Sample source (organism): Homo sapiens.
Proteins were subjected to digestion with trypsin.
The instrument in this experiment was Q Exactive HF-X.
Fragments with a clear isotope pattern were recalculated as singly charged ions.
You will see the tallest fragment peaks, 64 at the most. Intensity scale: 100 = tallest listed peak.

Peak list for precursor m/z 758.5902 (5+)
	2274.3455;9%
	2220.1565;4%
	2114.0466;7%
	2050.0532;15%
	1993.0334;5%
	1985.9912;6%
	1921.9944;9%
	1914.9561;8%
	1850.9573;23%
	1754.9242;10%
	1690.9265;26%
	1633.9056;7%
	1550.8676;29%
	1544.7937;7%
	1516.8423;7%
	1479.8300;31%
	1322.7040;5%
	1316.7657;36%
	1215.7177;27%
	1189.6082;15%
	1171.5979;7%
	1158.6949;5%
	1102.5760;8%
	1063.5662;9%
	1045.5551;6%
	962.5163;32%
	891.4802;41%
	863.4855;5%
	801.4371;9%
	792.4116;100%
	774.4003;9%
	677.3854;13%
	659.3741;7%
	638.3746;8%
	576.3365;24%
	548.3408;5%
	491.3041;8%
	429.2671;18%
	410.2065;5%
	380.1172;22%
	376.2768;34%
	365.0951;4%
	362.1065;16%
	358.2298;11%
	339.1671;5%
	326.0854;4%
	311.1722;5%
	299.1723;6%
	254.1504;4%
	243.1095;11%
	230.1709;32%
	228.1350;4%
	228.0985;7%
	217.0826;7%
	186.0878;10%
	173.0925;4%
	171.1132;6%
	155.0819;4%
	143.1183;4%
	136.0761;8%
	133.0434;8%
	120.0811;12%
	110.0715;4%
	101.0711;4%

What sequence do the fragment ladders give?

Neutral mass 3787.915 Da (precursor m/z 758.5902, 5+).

The y ions, taken from the C-terminus, build up from water plus a proton (19.018):
y1 376.2768: +357.2590 = K(+229.16)
y2 491.3041: +115.0273 = D
y3 638.3746: +147.0705 = F
y4 801.4371: +163.0625 = Y
y5 1158.6949: +357.2578 = K(+229.16)
y6 1215.7177: +57.0228 = G
y7 1316.7657: +101.0480 = T
y8 1479.8300: +163.0643 = Y
y9 1550.8676: +71.0376 = A
y11 1754.9242: +204.0566 = a gap consistent with G + M(+15.99)
y12 1914.9561: +160.0319 = C(+57.02)
y13 1985.9912: +71.0351 = A
y? 2114.0466: +128.0554 = a gap consistent with Q, or A + G
What is left from the last y ion to MH+: 1674.88 = unidentified residues

The b ions, taken from the N-terminus, build up from a proton (1.007):
b1 358.2298: +357.2225 = Q with the terminal +229.16
b2 429.2671: +71.0373 = A
b3 576.3365: +147.0694 = F
b4 677.3854: +101.0489 = T
b5 792.4116: +115.0262 = D
b6 891.4802: +99.0686 = V
b7 962.5163: +71.0361 = A
b8 1063.5662: +101.0499 = T

From b 1063.5662, y 2114.0466 and the neutral mass: 612.32 = unidentified residues

Sequence with mass gaps: [+229.1629]-QAFTDVAT(612.32 Da)(128.0554 Da)AC[+57.0215](204.0566 Da)AYTGK[+229.1629]YFDK[+229.1629].

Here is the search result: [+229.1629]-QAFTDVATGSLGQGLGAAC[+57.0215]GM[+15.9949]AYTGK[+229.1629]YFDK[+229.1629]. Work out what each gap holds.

Gap 612.32 -> GSLGQGL (612.323)
Gap 128.0554 -> GA (128.059)
Gap 204.0566 -> GM[+15.9949] (204.057)
Whole peptide: calculated 3787.916 Da, measured 3787.915.

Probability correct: 99%
Marked peaks: 792.4116 [b5], 891.4802 [b6], 1316.7657 [y7], 376.2768 [y1], 230.1709 [tag ion], 962.5163 [b7], 1479.8300 [y8], 1550.8676 [y9], 1215.7177 [y6], 1690.9265 [y11-CH4SO], 576.3365 [b3], 1850.9573 [y12-CH4SO], 429.2671 [b2], 2050.0532 [y15-CH4SO], 1189.6082 [b10-H2O], 677.3854 [b4], 120.0811 [imm(F)], 243.1095 [int. GQG], 358.2298 [b1], 186.0878 [int. GQ], 1754.9242 [y11], 774.4003 [b5-H2O], 801.4371 [y4], 1921.9944 [y13-CH4SO], 1063.5662 [b8], 1914.9561 [y12], 136.0761 [imm(Y)], 491.3041 [y2], 1102.5760 [b9-H2O], 638.3746 [y3], 133.0434 [imm(C(cam))], 1544.7937 [b14-H2O], 1633.9056 [y10-CH4SO], 659.3741 [b4-H2O], 217.0826 [int. TD], 2114.0466 [y15], 171.1132 [int. VA], 1045.5551 [b8-H2O], 1985.9912 [y13], 299.1723 [int. LGQ], 863.4855 [a6], 548.3408 [a3], 1158.6949 [y5], 1993.0334 [y14-CH4SO], 365.0951 [int. C[+57.0215]GM[+15.9949]], 228.1350 [int. GLG], 143.1183 [int. VA-CO], 155.0819 [int. AT-H2O], 173.0925 [int. AT], 2220.1565 [y17-CH4SO], 101.0711 [imm(Q)]